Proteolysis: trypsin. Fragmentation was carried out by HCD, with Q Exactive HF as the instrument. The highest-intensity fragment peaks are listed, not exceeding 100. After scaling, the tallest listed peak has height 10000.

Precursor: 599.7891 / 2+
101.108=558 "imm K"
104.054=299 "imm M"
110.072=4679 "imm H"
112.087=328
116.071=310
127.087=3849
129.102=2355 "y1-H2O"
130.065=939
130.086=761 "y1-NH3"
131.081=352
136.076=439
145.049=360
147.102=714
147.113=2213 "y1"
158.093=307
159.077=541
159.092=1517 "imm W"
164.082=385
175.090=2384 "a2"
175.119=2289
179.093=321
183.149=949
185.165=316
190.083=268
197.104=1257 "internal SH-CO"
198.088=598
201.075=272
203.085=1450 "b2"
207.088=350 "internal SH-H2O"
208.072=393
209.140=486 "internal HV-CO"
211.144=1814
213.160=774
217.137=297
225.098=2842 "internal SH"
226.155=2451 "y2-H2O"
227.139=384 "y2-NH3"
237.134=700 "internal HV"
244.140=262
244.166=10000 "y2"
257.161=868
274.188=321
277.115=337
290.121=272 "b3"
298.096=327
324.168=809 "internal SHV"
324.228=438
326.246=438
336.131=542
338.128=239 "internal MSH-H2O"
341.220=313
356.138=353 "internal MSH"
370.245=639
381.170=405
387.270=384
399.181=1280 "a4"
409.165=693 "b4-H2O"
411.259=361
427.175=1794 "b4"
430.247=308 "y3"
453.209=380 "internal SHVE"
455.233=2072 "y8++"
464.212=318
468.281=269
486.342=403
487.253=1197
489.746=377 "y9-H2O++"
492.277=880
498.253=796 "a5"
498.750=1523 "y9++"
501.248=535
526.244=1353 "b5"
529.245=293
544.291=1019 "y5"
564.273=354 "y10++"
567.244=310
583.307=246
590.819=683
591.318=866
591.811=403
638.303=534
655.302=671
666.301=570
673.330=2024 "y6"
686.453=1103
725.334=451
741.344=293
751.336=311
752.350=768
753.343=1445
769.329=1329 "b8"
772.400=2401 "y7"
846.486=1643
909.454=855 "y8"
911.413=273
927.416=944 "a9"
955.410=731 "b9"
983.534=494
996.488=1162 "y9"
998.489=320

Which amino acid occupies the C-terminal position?
Lysine [K].

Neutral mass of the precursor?
The expression (m/z − 1.00728) × 2 evaluates to 1197.564 Da.

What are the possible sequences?
AMSHVEGGWPK, 0.99

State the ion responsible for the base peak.
It is y2 at m/z 244.166: the last 2 residues (PK), charge 1+.

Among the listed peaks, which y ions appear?
y1, y2, y3, y5, y6, y7, y8, y9 and y10.

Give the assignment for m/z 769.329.
Assignment for m/z 769.329: b8, i.e. the first 8 residues (AMSHVEGG), charge 1+.